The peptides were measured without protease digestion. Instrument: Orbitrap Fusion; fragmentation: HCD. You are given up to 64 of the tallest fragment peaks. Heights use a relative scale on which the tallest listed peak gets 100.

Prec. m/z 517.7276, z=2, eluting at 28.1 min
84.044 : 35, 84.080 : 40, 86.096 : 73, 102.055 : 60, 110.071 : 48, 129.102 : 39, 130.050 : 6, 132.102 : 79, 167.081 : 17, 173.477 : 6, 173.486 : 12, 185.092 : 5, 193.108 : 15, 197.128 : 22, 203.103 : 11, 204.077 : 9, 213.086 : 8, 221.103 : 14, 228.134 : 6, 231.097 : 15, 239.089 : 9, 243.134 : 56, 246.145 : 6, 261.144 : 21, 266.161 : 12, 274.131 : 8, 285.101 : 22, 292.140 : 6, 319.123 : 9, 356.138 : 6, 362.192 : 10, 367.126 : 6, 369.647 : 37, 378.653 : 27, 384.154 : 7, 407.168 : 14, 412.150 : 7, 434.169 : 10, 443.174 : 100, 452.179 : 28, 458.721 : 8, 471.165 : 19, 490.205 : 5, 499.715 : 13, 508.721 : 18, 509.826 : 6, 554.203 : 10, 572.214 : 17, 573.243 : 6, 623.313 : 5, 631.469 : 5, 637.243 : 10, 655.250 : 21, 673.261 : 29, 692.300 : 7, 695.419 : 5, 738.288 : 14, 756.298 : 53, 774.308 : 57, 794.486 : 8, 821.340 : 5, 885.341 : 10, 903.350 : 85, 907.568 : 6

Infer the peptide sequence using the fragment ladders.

With m/z 517.7276 and charge 2+, the precursor has a neutral mass of 1033.441 Da.

Series: y; read from: C-terminus; start: water plus a proton (19.018):
y1 132.102: +113.084 = L/I
y2 261.144: +129.042 = E
y3 362.192: +101.048 = T
Step from the last y ion to MH+: 672.26 = an unresolved gap

From the N-terminus, the b series, with one proton (1.007) as its origin:
b2 285.101: +284.094 = a gap that may be H + M(+15.99) (this step gives no order)
b3 356.138: +71.037 = A
b4 471.165: +115.027 = D
b5 572.214: +101.049 = T
b6 673.261: +101.047 = T
b7 774.308: +101.047 = T
b8 903.350: +129.042 = E
Remaining mass between the last b ion and MH+ - H2O: 113.09 = L/I

These singly charged ions give only part of the sequence: <gap 284.094>ADTTTEL. L stands for leucine or isoleucine, which have the same mass.

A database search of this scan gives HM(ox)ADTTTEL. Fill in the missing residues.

The gap of 284.094 is HM(ox), calculated 284.094.
Calculated mass 1033.439 Da; observed 1033.441 Da.

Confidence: confident, 99%
Fragment ions:
immonium E-H2O	84.044
immonium L/I	86.096
immonium E	102.055
immonium H	110.071
y1	132.102
int TT-H2O	185.092
int TT	203.103
int TE-H2O	213.086
b2-CH4SO	221.103
int TE	231.097
y2-H2O	243.134
y2	261.144
b2	285.101
b3-CH4SO	292.140
b3	356.138
y3	362.192
b7-H2O++	378.653
b4-CH4SO	407.168
b8-H2O++	443.174
b8++	452.179
b4	471.165
p-H2O++	508.721
b5-H2O	554.203
b5	572.214
b6-H2O	655.250
b6	673.261
b7-H2O	756.298
b7	774.308
b8-H2O	885.341
b8	903.350